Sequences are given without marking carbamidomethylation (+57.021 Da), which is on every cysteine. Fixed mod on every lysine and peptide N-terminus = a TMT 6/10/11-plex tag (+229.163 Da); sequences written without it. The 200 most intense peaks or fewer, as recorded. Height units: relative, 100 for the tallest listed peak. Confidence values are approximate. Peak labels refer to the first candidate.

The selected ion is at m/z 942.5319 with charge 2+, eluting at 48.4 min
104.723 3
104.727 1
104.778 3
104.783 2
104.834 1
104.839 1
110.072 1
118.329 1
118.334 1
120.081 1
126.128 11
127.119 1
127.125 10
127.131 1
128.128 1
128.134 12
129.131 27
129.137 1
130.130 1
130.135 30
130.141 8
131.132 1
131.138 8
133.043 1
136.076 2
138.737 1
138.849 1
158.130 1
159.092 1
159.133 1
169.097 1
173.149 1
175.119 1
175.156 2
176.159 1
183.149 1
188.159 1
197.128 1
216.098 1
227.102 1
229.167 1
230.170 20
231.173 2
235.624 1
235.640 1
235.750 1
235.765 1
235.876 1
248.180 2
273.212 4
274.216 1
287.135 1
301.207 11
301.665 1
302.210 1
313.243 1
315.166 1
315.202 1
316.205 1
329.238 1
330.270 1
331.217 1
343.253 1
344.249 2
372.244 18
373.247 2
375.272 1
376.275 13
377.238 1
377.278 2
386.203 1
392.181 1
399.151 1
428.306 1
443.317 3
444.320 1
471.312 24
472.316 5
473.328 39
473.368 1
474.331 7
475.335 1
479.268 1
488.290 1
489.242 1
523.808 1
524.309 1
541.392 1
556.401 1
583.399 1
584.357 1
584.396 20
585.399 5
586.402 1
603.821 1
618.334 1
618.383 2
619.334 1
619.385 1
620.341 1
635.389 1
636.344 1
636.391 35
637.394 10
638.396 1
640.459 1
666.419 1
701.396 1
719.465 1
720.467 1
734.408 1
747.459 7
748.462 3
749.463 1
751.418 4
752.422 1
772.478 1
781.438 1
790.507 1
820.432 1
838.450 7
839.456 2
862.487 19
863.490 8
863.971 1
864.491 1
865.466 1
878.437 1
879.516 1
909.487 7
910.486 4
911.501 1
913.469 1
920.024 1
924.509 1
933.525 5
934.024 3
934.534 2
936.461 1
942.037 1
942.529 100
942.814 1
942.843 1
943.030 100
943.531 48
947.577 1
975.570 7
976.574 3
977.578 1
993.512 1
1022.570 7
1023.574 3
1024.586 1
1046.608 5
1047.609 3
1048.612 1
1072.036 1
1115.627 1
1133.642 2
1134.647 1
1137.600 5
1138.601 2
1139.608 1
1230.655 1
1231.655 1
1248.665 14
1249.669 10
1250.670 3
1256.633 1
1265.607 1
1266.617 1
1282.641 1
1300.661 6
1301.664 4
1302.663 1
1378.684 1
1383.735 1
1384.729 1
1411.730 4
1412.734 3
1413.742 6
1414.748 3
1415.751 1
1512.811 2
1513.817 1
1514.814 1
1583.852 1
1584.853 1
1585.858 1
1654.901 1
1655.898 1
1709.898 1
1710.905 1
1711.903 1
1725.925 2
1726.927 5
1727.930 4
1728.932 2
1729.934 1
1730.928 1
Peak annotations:
| m/z | ion |
|---|---|
| 126.13 | reporter ion |
| 127.12 | reporter ion |
| 127.13 | reporter ion |
| 127.13 | reporter ion |
| 128.13 | reporter ion |
| 128.13 | reporter ion |
| 129.13 | reporter ion |
| 129.14 | reporter ion |
| 130.13 | reporter ion |
| 130.14 | reporter ion |
| 130.14 | reporter ion |
| 131.13 | reporter ion |
| 131.14 | reporter ion |
| 136.08 | imm Y |
| 230.17 | whole tag |
| 231.17 | whole tag 13C |
| 273.21 | a1 |
| 274.22 | a1 13C |
| 301.21 | b1 |
| 302.21 | b1 13C |
| 344.25 | a2 |
| 372.24 | b2 |
| 373.25 | b2 13C |
| 376.28 | y1 |
| 377.28 | y1 13C |
| 392.18 | LYD internal |
| 443.32 | a3 |
| 444.32 | a3 13C |
| 471.31 | b3 |
| 472.32 | b3 13C |
| 473.33 | y2 |
| 474.33 | y2 13C |
| 475.34 | y2 13C2 |
| 556.40 | a4 |
| 584.40 | b4 |
| 585.40 | b4 13C |
| 586.40 | b4 13C2 |
| 618.38 | y3-H2O |
| 619.39 | y3-H2O 13C |
| 636.39 | y3 |
| 637.39 | y3 13C |
| 638.40 | y3 13C2 |
| 719.47 | a5 |
| 720.47 | a5 13C |
| 747.46 | b5 |
| 748.46 | b5 13C |
| 749.46 | b5 13C2 |
| 751.42 | y4 |
| 752.42 | y4 13C |
| 820.43 | y5-H2O |
| 838.45 | y5 |
| 839.46 | y5 13C |
| 862.49 | b6 |
| 863.49 | b6 13C |
| 864.49 | b6 13C2 |
| 909.49 | y6 |
| 910.49 | y6 13C |
| 933.53 | p-H2O++ |
| 934.02 | p-H2O++ 13C |
| 934.53 | p-H2O++ 13C2 |
| 942.53 | p++ |
| 943.03 | p++ 13C |
| 943.53 | p++ 13C2 |
| 947.58 | a7 |
| 975.57 | b7 |
| 976.57 | b7 13C |
| 977.58 | b7 13C2 |
| 1022.57 | y7 |
| 1023.57 | y7 13C |
| 1024.59 | y7 13C2 |
| 1046.61 | b8 |
| 1047.61 | b8 13C |
| 1048.61 | b8 13C2 |
| 1115.63 | b9-H2O |
| 1133.64 | b9 |
| 1134.65 | b9 13C |
| 1137.60 | y8 |
| 1138.60 | y8 13C |
| 1139.61 | y8 13C2 |
| 1230.66 | b10-H2O |
| 1231.66 | b10-H2O 13C |
| 1248.67 | b10 |
| 1249.67 | b10 13C |
| 1250.67 | b10 13C2 |
| 1282.64 | y9-H2O |
| 1300.66 | y9 |
| 1301.66 | y9 13C |
| 1302.66 | y9 13C2 |
| 1383.74 | a11 |
| 1384.73 | a11 13C |
| 1411.73 | b11 |
| 1412.73 | b11 13C |
| 1413.74 | y10 |
| 1414.75 | y10 13C |
| 1415.75 | y10 13C2 |
| 1512.81 | y11 |
| 1513.82 | y11 13C |
| 1514.81 | y11 13C2 |
| 1583.85 | y12 |
| 1584.85 | y12 13C |
| 1585.86 | y12 13C2 |
Leading candidate: AAVLYDIASDYPK 0.99
Modified residues: only the fixed ones; Elemental formula: C82[13C]8H140N16[15N]2O25; Monoisotopic mass: 1883.0446 Da; Intensity explained: 91%; Bonds covered: 12 of 12; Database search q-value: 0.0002; Taxon: Oceanidesulfovibrio marinus; Measured neutral mass: 1883.049 Da

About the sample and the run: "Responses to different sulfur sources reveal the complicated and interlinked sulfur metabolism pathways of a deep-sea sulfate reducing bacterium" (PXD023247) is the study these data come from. Organism of origin: Oceanidesulfovibrio marinus. Conditions of this sample: run type: fraction series; strain: CS1; material: cells. The proteins had been digested by trypsin. Measured on Q Exactive Plus (HCD).